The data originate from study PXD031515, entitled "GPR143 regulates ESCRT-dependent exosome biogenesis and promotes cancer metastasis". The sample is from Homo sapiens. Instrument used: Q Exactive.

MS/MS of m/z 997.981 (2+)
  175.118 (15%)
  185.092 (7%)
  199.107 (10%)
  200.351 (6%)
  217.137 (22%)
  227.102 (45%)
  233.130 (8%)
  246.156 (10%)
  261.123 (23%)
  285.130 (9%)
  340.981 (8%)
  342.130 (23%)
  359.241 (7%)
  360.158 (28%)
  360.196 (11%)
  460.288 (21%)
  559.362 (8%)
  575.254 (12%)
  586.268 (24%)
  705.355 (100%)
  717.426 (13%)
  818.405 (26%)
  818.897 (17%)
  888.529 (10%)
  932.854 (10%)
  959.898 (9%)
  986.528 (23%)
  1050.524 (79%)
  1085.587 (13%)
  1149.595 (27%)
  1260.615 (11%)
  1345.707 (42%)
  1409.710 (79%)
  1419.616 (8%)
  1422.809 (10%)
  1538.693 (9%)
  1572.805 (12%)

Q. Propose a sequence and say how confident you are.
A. MLDPEPYVGEM(ox)SAVTLAR [99%]

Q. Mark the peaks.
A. 175.12 y1 | 199.11 int(PE-CO) | 217.14 a2 | 227.10 int(PE) | 233.13 int(PY-CO) | 246.16 y2 | 261.12 int(PY) | 342.13 int(DPE) | 359.24 y3 | 360.16 b3 | 360.20 int(PYV) | 460.29 y4 | 559.36 y5 | 705.36 y13²⁺ | 717.43 y7 | 818.41 y15²⁺ | 818.90 y15²⁺+i | 986.53 y10-CH4SO | 1050.52 y10 | 1085.59 y11-CH4SO | 1149.60 y11 | 1345.71 y13-CH4SO | 1409.71 y13

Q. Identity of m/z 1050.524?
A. The peak at m/z 1050.524 is the ion y10, which here means the last 10 residues (GEMSAVTLAR), charge 1+.

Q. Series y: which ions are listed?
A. y1, y2, y3, y4, y5, y7, y10, y11, y13 and y15.

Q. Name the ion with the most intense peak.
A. The annotation at m/z 705.355 is y13²⁺, which stands for the last 13 residues (PYVGEMSAVTLAR), charge 2+.